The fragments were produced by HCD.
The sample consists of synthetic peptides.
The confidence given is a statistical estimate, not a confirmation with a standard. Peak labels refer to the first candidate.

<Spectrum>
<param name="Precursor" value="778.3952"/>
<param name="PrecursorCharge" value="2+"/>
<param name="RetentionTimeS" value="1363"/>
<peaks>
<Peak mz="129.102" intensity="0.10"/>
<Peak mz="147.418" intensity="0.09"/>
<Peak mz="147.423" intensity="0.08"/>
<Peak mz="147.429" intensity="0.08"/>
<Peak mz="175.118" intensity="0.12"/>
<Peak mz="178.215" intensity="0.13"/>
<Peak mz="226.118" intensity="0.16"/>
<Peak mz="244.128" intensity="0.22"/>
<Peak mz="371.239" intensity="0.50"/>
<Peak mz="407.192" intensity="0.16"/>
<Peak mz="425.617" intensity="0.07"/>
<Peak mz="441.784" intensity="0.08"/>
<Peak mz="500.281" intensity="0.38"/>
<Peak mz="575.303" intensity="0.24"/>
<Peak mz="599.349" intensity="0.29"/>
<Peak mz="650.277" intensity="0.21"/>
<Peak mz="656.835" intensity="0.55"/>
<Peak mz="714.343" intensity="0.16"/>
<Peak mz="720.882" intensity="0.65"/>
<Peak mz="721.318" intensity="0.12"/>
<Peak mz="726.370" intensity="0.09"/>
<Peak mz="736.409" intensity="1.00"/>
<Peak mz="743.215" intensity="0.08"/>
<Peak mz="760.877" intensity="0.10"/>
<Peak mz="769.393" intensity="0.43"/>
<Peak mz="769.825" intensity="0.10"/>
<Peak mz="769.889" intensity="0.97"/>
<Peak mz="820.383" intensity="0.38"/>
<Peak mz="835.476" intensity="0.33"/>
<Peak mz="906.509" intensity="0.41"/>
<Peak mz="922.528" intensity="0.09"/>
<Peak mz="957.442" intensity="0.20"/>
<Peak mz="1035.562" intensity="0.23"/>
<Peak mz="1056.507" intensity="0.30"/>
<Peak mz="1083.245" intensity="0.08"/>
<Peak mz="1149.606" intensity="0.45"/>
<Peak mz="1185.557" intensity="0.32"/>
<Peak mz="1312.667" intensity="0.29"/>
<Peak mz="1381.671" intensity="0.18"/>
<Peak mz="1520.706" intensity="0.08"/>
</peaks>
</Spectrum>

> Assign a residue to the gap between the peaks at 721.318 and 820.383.
The spacing comes out at 99.065. That corresponds to valine (V), residue mass 99.068.

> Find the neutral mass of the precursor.
1554.776 Da, the result of (m/z minus 1.00728) times 2.

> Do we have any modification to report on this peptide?
No modifications to list.

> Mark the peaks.
y6 736.409
parent-NH3 2+ 769.889
y12 2+ 720.882
y11 2+ 656.835
y3 371.239
y10 1149.606
parent-H2O 2+ 769.393
y8 906.509
y4 500.281
b7 820.383
y7 835.476
b10 1185.557
b9 1056.507
y11 1312.667
y5 599.349
y10 2+ 575.303
y9 1035.562
b2 244.128
b5 650.277
b8 957.442
b12 1381.671
b3 407.192
b2-H2O 226.118
b6 721.318
y1 175.118

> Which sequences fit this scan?
DKYNEAVHVEPVR
ID confidence: 99%
Other candidates: none

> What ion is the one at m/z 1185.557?
m/z: 1185.557 | Ion: b10 | Description: the first 10 residues (DKYNEAVHVE), charge 1+

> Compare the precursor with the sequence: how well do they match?
Against the calculated m/z of 778.3968, the error is -2.1 ppm.

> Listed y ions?
y1, y3, y4, y5, y6, y7, y8, y9, y10, y11 and y12.

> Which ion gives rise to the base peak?
Assignment for m/z 736.409: y6, i.e. the last 6 residues (HVEPVR), charge 1+.